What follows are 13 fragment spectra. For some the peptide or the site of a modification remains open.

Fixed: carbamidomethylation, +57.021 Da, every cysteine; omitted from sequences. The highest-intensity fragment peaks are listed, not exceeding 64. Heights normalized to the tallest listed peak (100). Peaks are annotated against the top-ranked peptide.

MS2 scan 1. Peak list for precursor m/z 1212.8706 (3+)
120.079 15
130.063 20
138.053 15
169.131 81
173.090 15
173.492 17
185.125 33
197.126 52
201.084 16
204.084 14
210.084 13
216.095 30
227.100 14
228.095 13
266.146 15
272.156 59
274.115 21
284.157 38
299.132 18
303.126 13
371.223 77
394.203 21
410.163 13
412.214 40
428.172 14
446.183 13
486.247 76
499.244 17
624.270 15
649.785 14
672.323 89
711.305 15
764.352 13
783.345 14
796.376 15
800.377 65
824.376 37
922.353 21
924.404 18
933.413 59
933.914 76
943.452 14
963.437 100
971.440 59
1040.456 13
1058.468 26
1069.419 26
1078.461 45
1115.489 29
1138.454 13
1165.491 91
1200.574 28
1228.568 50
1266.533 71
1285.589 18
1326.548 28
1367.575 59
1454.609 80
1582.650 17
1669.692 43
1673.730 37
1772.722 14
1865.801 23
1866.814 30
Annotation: y1 at 185.125; y2 at 272.156; y3 at 371.223; y4 at 486.247; y5 at 672.323; y6 at 800.377; y7 at 963.437; y8 at 1078.461; y9 at 1165.491; y10 at 1266.533; y11 at 1367.575; y12 at 1454.609; y13 at 1582.650; y14 at 1669.692; y16 at 1865.801; y16^2 at 933.413; b2 at 274.115; b7 at 922.353; b8 at 1069.419; b11 at 1326.548; y6-NH3 at 783.345; y16-H2O^2 at 924.404; b5-H3PO4 at 624.270; b6-H3PO4 at 711.305; b7-H3PO4 at 824.376; b8-H3PO4 at 971.440; b9-H3PO4 at 1058.468; b9-H2O at 1138.454; b10-H3PO4 at 1115.489; b11-H3PO4 at 1228.568; b12-H3PO4 at 1285.589; b16-H3PO4 at 1673.730; int(PV-CO) at 169.131; int(TA) at 173.090; int(PV) at 197.126; int(AE) at 201.084; int(SQ) at 216.095; int(EP) at 227.100; int(PVS-H2O) at 266.146; int(PVS) at 284.157; int(SQS) at 303.126; int(PVSQ) at 412.214; int(PVSQS) at 499.244; immonium F at 120.079; y16^2+i at 933.914; y16+i at 1866.814
First choice: SWS(ph)DR(+10)SIFSGIGSTAEPVSQSTTSDYQWDVSR(+10), medium, 80% or SWSDR(+10)S(ph)IFSGIGSTAEPVSQSTTSDYQWDVSR(+10), very low, 20%
The doubt is over which residue is modified.

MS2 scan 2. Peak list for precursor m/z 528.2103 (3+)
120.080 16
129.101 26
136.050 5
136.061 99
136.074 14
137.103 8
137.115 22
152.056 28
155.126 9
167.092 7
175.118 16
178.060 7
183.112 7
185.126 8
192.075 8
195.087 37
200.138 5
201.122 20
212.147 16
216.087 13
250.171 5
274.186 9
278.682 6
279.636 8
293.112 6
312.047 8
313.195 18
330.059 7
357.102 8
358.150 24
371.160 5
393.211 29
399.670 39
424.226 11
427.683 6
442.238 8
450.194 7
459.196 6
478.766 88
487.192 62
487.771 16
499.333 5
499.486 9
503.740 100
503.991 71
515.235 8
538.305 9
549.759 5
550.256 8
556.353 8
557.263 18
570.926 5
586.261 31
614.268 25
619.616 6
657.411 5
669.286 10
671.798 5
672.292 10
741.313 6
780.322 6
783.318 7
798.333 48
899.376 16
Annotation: y1 at 155.126; y2 at 212.147; y3 at 313.195; y4 at 442.238; y5 at 557.263; y6 at 672.292; b2 at 195.087; b3 at 358.150; b4 at 487.192; b5 at 586.261; y1-H2O at 137.115; y4-H2O at 424.226; y7-H3PO4 at 741.313; y7-H3PO4^2 at 371.160; y8-H3PO4 at 798.333; y8-H3PO4^2 at 399.670; y9-H3PO4 at 899.376; y9-H3PO4^2 at 450.194; a2 at 167.092; a4 at 459.196; immonium Y at 136.074
First choice: GHYEVTGS(ph)DDETGK(+8), high, 99%

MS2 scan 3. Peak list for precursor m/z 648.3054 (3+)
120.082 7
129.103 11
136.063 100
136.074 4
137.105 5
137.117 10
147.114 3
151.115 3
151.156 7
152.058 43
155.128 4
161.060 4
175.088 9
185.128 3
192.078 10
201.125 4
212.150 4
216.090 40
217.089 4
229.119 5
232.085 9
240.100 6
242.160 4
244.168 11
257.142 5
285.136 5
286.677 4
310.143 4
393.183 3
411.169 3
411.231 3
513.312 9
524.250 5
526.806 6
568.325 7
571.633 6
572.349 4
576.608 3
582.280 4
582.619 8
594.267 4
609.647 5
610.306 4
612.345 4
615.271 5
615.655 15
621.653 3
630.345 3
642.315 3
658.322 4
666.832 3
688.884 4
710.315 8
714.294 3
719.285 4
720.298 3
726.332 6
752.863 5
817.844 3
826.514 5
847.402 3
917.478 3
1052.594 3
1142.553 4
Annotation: none made
First choice: unidentified

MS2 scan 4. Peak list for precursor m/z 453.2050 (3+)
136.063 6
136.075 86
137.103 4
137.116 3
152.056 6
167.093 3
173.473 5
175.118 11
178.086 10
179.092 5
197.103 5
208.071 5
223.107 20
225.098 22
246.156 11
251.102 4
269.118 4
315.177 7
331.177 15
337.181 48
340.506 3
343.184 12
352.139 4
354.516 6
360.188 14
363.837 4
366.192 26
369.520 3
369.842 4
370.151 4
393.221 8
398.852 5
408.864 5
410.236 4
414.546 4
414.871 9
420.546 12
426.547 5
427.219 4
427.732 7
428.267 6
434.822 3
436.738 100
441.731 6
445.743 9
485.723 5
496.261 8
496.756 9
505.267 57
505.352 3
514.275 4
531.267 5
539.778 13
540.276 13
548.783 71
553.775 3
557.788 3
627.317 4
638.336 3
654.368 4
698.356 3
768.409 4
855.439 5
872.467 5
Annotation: y1 at 175.118; y2 at 246.156; y8^2 at 485.723; y9^3 at 369.842; y10^3 at 398.852; b2 at 251.102; y3-H3PO4 at 315.177; y4-H3PO4 at 428.267; y7-H3PO4^2 at 393.221; y8-H3PO4 at 872.467; y8-H3PO4^2 at 436.738; y9-H3PO4^2 at 505.267; y10-H3PO4^2 at 548.783; b3-H2O at 370.151; a2 at 223.107; precursor-H3PO4^3 at 420.546; int(SH-CO) at 197.103; int(SH) at 225.098; immonium Y at 136.075
First choice: YSHSNSRIS(ph)AR, fairly high, 85% or YSHSNS(ph)RISAR, very low, 10%
The doubt is over which residue is modified.

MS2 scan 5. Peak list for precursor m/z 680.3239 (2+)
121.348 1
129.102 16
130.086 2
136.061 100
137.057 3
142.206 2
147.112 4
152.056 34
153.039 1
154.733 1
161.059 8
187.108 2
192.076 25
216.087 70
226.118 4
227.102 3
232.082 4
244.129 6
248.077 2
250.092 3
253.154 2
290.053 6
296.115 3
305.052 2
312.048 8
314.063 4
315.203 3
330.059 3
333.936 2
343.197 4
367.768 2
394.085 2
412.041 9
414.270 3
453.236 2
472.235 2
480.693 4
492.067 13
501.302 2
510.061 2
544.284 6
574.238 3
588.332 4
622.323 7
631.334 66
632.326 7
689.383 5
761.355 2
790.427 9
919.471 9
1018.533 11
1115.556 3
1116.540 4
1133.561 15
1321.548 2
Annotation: y1 at 147.112; y10 at 1116.540; b2 at 244.129; b3 at 343.197; b4 at 472.235; b7 at 761.355; y1-H2O at 129.102; y1-NH3 at 130.086; y4-H3PO4 at 414.270; y5-H3PO4 at 501.302; y6-H3PO4 at 588.332; y7-H3PO4 at 689.383; y8-H3PO4 at 790.427; y9-H3PO4 at 919.471; y10-H3PO4 at 1018.533; y11-H3PO4 at 1133.561; b2-H2O at 226.118; b2-NH3 at 227.102; b11-H3PO4 at 1115.556; a3 at 315.203; precursor-H3PO4^2 at 631.334
First choice: KDVETTSSVS(ph)VK, medium, 70% or KDVETTSS(ph)VSVK, very low, 25%
The doubt is over which residue is modified.

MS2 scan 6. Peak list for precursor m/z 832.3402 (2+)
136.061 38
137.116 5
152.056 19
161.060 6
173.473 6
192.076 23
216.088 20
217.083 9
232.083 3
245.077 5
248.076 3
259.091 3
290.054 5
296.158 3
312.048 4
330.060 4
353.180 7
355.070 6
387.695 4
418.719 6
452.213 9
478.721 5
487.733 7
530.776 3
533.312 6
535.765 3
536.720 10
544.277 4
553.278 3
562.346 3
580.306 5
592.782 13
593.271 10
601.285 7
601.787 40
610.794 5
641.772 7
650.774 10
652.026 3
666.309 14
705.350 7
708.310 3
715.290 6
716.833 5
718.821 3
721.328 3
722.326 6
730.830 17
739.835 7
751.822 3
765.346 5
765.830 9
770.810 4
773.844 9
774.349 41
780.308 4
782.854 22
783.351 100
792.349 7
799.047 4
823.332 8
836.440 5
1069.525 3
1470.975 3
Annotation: y7 at 792.349; b2 at 296.158; b4 at 533.312; b6 at 705.350; b9^2 at 536.720; b10^2 at 593.271; b11^2 at 650.774; b12^2 at 715.290; y2-H2O at 217.083; y13-H3PO4^2 at 718.821; b7-H3PO4 at 774.349; b7-H3PO4^2 at 387.695; b8-H3PO4^2 at 452.213; b9-H3PO4^2 at 487.733; b10-H3PO4^2 at 544.277; b11-H3PO4^2 at 601.787; b11-H2O^2 at 641.772; b12-H3PO4^2 at 666.309; b13-H3PO4^2 at 730.830; b13-H2O^2 at 770.810; precursor-H3PO4^2 at 783.351; precursor-H2O^2 at 823.332; int(DE) at 245.077; int(EE) at 259.091
First choice: ER(+10)AR(+10)GDS(ph)EALDEES, high, 99%

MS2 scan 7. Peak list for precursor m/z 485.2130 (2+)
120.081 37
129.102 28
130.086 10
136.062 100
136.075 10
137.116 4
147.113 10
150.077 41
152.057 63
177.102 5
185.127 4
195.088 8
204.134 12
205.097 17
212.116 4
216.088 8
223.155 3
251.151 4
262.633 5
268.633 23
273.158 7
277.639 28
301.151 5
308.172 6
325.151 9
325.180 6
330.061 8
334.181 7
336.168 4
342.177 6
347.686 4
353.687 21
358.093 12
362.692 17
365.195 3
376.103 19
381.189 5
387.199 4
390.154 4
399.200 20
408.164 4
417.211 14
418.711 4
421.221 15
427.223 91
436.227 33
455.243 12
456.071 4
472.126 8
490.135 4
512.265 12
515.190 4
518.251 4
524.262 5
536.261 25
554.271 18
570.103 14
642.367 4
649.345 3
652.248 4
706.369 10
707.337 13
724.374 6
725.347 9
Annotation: y1 at 147.113; y2 at 204.134; y5 at 515.190; y6 at 652.248; b4 at 455.243; y1-H2O at 129.102; y1-NH3 at 130.086; y3-H2O at 273.158; y5-H3PO4 at 417.211; y6-H3PO4 at 554.271; y6-H3PO4^2 at 277.639; b5-H3PO4 at 524.262; b5-H3PO4^2 at 262.633; b8-H3PO4 at 725.347; precursor-H3PO4^2 at 436.227; immonium F at 120.081
First choice: LFGHS(ph)GSGK, low, 60% or LFGHSGS(ph)GK, very low, 35%
The doubt is over which residue is modified.

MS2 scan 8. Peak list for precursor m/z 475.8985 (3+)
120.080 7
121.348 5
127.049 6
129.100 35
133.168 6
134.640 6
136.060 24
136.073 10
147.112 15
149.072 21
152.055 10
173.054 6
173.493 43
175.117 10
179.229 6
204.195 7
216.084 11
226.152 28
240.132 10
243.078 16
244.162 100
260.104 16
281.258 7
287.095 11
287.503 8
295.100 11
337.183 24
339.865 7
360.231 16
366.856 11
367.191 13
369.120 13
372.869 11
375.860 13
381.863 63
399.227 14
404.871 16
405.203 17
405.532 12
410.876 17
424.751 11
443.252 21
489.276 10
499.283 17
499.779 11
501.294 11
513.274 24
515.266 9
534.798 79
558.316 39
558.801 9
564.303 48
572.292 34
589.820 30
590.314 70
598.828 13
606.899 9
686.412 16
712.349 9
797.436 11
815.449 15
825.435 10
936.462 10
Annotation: y1 at 147.112; y2 at 244.162; y5 at 501.294; y6 at 558.316; y7 at 686.412; y8 at 815.449; b2 at 260.104; y1-H2O at 129.100; y2-H2O at 226.152; y8-H2O at 797.436; y8-H2O^2 at 399.227; y10-H3PO4^2 at 499.283; y11-H3PO4^2 at 534.798; y12-H3PO4^2 at 598.828; b2-NH3 at 243.078; y10-H3PO4^2+i at 499.779
First choice: MQAS(ph)IEKGGSLPK, high, 99%

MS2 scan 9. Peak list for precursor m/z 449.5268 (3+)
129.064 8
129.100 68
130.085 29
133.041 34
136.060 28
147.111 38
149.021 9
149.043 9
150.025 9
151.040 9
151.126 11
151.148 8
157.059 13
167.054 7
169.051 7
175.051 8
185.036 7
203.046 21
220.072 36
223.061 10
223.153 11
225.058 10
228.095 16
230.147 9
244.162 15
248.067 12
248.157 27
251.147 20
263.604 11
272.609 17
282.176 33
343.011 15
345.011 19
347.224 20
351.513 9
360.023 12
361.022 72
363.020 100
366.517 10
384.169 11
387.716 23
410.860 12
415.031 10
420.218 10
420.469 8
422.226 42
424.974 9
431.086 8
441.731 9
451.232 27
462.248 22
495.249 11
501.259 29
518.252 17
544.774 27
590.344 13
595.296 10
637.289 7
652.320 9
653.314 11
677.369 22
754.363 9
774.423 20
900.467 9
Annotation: y1 at 147.111; y2 at 248.157; y3 at 347.224; y4 at 462.248; y5 at 590.344; y6 at 677.369; y7 at 774.423; y7^2 at 387.716; b2 at 248.067; y1-H2O at 129.100; y1-NH3 at 130.085; y2-H2O at 230.147; y8-H3PO4^2 at 422.226; y9-H3PO4 at 900.467; y10-H3PO4^2 at 501.259; y11-H3PO4^2 at 544.774; a1 at 133.041; a2 at 220.072
First choice: CSTGS(ph)PSKDVTK, fairly high, 95%

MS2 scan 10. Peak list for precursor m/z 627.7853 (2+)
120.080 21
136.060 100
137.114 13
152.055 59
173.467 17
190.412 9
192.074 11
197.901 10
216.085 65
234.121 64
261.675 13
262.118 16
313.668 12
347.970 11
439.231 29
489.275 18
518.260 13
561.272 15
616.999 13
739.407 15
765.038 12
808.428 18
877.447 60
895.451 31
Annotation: y4 at 489.275; y5^2 at 313.668; y6 at 739.407; b2 at 262.118; y7-H3PO4 at 808.428; b8-H3PO4 at 895.451; a2 at 234.121; immonium F at 120.080
First choice: NFSS(ph)LHLNSR, fairly high, 90% or NFS(ph)SLHLNSR, very low, 5%
The doubt is over which residue is modified.

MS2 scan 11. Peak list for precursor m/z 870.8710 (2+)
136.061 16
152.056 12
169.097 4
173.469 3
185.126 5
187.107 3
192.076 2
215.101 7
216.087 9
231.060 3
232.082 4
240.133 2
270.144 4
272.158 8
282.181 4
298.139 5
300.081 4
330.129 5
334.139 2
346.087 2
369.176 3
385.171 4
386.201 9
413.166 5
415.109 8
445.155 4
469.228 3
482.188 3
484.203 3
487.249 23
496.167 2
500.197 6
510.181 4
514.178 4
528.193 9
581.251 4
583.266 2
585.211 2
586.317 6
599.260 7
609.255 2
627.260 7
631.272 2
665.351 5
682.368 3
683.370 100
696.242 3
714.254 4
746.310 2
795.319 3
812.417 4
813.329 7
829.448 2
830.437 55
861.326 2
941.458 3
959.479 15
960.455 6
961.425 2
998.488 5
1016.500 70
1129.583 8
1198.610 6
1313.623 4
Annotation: y1 at 185.126; y2 at 272.158; y3 at 386.201; y4 at 487.249; y5 at 586.317; y6 at 683.370; y7 at 830.437; y8 at 959.479; y9 at 1016.500; y10 at 1129.583; b2 at 215.101; b3 at 330.129; b4 at 445.155; y3-NH3 at 369.176; y9-H2O at 998.488; y11-H3PO4 at 1198.610; y12-H3PO4 at 1313.623; b5-H3PO4 at 514.178; b6-H3PO4 at 627.260; b8-H3PO4 at 813.329; a2 at 187.107; int(DD) at 231.060; int(GEF) at 334.139; int(DDD) at 346.087
First choice: VDDDS(ph)LGEFPVTNSR(+10), high, 99%

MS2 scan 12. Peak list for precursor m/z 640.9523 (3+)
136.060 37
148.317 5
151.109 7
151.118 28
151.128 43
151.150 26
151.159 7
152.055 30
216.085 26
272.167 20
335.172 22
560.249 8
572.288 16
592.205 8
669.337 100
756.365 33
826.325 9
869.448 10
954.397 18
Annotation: none made
First choice: no peptide assigned

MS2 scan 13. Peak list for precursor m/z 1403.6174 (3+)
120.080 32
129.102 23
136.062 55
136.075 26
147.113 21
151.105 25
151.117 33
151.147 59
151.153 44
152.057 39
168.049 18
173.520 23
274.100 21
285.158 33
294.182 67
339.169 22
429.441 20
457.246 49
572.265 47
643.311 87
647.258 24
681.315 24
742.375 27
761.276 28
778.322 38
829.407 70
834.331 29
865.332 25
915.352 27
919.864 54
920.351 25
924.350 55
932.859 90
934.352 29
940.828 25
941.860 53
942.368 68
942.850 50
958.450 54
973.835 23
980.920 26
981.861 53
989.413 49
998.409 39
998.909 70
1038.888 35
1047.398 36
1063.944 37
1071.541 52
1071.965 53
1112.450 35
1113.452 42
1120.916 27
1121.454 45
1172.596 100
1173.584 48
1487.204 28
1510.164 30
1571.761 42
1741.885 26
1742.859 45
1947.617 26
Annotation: y1 at 147.113; y2 at 294.182; y3 at 457.246; y4 at 572.265; y5 at 643.311; y6 at 742.375; y7 at 829.407; y8 at 958.450; y9 at 1071.541; y10 at 1172.596; y14 at 1571.761; y16 at 1741.885; b6 at 761.276; b18^2 at 1047.398; b19^2 at 1120.916; y1-H2O at 129.102; b7-H3PO4 at 778.322; b15-H3PO4^2 at 834.331; b17-H3PO4^2 at 941.860; b17-H2O^2 at 981.861; b18-H3PO4^2 at 998.409; b18-NH3^2 at 1038.888; int(VQG) at 285.158; immonium F at 120.080; immonium Y at 136.075; b17-H3PO4^2+i at 942.368; b18-H3PO4^2+i at 998.909; y10+i at 1173.584
First choice: DQGS(ph)RHDSEQDNSDNNTIFVQGLGENVTIESVADYFK, medium, 65% or DQGSRHDSEQDNS(ph)DNNTIFVQGLGENVTIESVADYFK, very low, 20% or DQGSRHDS(ph)EQDNSDNNTIFVQGLGENVTIESVADYFK, very low, 15%
The doubt is over which residue is modified.

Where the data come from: Origin (species): Homo sapiens. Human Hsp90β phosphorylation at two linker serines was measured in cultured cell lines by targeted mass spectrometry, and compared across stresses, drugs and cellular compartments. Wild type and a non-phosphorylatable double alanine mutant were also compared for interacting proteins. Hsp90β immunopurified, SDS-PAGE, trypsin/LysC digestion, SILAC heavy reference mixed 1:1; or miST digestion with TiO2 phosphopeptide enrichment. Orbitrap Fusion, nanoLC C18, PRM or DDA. The mass spectrometer was Orbitrap Fusion.